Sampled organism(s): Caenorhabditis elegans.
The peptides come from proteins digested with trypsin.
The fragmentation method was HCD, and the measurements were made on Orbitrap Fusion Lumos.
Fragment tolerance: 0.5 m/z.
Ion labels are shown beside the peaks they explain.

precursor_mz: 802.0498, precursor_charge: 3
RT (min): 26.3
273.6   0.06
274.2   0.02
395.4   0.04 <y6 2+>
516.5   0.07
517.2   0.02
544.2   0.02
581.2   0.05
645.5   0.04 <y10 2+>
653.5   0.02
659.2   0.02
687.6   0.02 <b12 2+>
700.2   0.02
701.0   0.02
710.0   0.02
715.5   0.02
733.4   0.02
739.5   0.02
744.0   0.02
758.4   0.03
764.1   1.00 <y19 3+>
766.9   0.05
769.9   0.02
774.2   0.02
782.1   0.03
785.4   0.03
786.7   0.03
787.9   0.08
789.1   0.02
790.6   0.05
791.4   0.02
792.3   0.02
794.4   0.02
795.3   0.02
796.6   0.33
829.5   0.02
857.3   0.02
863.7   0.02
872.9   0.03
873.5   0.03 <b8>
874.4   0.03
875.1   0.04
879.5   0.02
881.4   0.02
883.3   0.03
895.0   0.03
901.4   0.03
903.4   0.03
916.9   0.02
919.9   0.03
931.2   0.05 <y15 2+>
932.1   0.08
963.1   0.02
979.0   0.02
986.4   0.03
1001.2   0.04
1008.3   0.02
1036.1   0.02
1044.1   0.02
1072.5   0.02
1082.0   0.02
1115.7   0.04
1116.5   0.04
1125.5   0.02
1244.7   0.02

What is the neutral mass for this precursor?
That works out to 2403.128 Da: (m/z − 1.00728) × 3.

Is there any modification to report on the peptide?
None to report.

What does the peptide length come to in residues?
20 amino acid residues.

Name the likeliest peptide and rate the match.
DGQSRISELEEELENERQSR
Probability: 99%

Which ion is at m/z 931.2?
The peak at m/z 931.2 comes from y15 2+, that is, the last 15 residues (ISELEEELENERQSR), charge 2+.

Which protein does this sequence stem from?
Myosin-4 (unc-54, P02566), residues 1119 to 1138.